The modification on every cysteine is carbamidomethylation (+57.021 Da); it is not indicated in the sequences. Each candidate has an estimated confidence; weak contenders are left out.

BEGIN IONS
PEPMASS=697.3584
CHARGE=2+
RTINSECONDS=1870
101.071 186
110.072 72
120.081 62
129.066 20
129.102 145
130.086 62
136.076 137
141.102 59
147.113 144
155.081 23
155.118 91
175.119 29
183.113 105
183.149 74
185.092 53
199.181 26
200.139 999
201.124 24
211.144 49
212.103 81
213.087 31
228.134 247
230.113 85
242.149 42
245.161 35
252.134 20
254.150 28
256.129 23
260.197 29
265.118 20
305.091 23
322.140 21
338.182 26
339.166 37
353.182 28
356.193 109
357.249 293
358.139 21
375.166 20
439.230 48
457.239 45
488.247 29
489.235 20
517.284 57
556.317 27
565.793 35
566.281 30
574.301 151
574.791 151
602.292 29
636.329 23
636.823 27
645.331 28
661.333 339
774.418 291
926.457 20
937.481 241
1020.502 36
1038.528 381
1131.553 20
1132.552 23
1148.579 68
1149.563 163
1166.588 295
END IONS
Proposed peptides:
1. NIQTYLSGCPIK | 99%
Mods: only the fixed ones | Formula: C61H100N16O19S | Theoretical neutral mass: 1392.7071 Da | Precursor error: -3.5 ppm | Intensity explained: 84% | Observed mass: 1392.702 Da | Residues the ladder does not order: N1-I2
Fragment assignments: Imm-Q (101.071), y1-H2O (129.102), y1-NH3 (130.086), Imm-Y (136.076), y1 (147.113), internal-LS-H2O (183.113), internal-PI-CO (183.149), a2 (200.139), internal-LS (201.124), internal-PI (211.144), internal-QT-H2O (212.103), b2 (228.134), internal-QT (230.113), internal-IQ (242.149), y2 (260.197), internal-TY (265.118), internal-SGC (305.091), b3-H2O (338.182), b3-NH3 (339.166), b3 (356.193), y3 (357.249), b4-H2O (439.230), b4 (457.239), y4 (517.284), y5 (574.301), y10-H2O^2+ (574.791), b5-H2O (602.292), y6 (661.333), y7 (774.418), y8 (937.481), y9 (1038.528), y10-H2O (1148.579), y10-NH3 (1149.563), y10 (1166.588)

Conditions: The sample was prepared from Homo sapiens. The sample: run type: fraction series; strain: Hep3B; material: cells; health: hepatocellular carcinoma; method: Q Exactive, data-dependent LC-MS/MS; fraction: fraction 10. How were the ions fragmented? By HCD.